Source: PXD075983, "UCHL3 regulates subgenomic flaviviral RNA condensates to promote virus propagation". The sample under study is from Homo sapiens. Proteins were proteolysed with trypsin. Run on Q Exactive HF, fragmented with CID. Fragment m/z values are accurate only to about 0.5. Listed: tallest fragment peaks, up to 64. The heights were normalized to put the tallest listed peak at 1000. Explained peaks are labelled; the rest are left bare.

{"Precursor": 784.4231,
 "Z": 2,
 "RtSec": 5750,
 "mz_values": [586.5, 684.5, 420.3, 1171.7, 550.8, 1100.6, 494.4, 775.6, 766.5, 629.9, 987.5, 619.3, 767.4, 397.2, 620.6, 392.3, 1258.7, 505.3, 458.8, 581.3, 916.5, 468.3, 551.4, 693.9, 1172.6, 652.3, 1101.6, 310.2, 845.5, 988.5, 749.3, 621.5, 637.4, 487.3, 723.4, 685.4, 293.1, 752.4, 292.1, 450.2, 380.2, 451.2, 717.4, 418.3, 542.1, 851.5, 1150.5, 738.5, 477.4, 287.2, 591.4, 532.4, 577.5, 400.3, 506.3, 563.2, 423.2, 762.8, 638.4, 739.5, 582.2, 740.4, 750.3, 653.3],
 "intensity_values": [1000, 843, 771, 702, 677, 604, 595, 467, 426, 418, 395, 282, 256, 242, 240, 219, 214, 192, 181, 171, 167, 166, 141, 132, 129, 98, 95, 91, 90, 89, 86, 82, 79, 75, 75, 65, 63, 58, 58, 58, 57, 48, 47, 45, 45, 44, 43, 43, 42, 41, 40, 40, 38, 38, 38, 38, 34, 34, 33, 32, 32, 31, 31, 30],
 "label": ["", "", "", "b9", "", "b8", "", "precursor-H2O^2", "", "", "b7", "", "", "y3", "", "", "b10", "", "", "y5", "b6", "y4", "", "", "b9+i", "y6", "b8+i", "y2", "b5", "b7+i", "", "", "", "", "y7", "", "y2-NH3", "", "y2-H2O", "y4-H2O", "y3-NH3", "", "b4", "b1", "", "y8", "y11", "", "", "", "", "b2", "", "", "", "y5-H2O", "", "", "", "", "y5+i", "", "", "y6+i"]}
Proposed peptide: [TMTpro]-LNGQQAALASQY (confident, 99%)
Molecular formula: C62[13C]7H111N17[15N]2O22
Monoisotopic mass: 1566.8327 Da
Bond coverage: 9 of 11
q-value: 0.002
Source protein: Protein PRRC2C (PRRC2C, Q9Y520)
Protein positions: 230-241
Protein's organism: Homo sapiens
Measured neutral mass: 1566.832 Da
Termini: one end was not made by the enzyme
Stretches of unproven order: G3-Q4, Q11-Y12